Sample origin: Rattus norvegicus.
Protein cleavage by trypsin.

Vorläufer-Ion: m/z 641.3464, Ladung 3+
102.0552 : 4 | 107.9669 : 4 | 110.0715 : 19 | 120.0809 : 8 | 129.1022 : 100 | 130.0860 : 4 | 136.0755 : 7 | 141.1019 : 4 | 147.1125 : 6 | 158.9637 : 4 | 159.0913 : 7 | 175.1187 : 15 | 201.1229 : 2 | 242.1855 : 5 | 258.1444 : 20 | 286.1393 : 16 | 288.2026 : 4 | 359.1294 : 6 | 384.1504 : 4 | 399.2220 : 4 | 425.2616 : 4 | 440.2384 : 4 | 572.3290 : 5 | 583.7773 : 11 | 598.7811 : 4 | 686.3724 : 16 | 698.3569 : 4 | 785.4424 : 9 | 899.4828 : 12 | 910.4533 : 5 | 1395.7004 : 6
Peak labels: 102.0552 Imm-E; 110.0715 Imm-H; 120.0809 Imm-F; 129.1022 a1; 175.1187 y1; 242.1855 int. LK; 258.1444 a2; 286.1393 b2; 288.2026 y2; 384.1504 int. PGDN; 399.2220 b3; 425.2616 y3; 572.3290 y4; 686.3724 y5; 698.3569 y12^2+; 785.4424 y6; 899.4828 y7; 910.4533 b8; 1395.7004 y12
Potential peptides: {"(+57.02)-VELKPGDNLNVNFHLR": 0.70, "VE(+57.02)LKPGDNLNVNFHLR": 0.05}
The doubt is over which residue is modified.
Measured neutral mass: 1921.017 Da